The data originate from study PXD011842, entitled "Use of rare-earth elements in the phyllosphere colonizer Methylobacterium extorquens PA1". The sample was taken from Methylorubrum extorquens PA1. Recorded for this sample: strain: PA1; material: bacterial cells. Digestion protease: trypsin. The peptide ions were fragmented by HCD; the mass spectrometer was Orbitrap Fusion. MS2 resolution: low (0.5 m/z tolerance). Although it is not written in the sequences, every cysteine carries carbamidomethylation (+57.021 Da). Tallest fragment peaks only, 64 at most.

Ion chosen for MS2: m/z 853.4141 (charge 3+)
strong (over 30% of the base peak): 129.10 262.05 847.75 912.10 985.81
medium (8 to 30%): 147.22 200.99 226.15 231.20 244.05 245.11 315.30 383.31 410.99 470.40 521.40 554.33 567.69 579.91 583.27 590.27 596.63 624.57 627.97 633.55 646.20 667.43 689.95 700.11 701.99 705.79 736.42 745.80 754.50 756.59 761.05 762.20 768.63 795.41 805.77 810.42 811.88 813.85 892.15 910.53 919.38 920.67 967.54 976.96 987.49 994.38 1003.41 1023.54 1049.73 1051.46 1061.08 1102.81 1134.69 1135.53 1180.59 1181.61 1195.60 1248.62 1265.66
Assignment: [-17.0265]-QYADKFSLDELNQLDKIYEDK - confident
Modifications: cyclisation to pyroglutamate on the N-terminus | Molecular formula: C115H172N26O40 | Backbone bonds with an ion: 13 of 20 | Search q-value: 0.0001
Fragment ions: 129.10 = y1-H2O, 147.22 = y1, 262.05 = y2, 554.33 = y4, 624.57 = y10-H2O^2, 633.55 = y10^2, 667.43 = y5, 689.95 = y11^2, 736.42 = b6, 754.50 = y12^2, 768.63 = b13^2, 795.41 = y6 or a7, 811.88 = y13^2, 847.75 = parent-H2O^3, 910.53 = y7, 912.10 = y15^2, 985.81 = y16^2, 1003.41 = b17^2, 1023.54 = y8 or a9, 1049.73 = y17^2, 1051.46 = b9, 1180.59 = b10, 1181.61 = b10 isotope, 1265.66 = y10